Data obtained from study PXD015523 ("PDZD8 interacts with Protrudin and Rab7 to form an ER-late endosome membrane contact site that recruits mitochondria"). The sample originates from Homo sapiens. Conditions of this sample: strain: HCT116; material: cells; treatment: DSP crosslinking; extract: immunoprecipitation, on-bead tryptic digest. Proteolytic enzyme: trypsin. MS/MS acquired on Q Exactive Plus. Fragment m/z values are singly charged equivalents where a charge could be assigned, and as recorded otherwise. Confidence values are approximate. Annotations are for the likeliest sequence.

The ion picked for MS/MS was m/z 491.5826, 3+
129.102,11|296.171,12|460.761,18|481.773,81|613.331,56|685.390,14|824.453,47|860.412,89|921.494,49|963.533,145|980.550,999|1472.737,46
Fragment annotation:
mz,ion
860.412,y7+
613.331,b5+
1472.737,parent+
Suggested sequence: RVIEDPEDKESR
Confidence: possible, 60%
Measured neutral mass: 1471.726 Da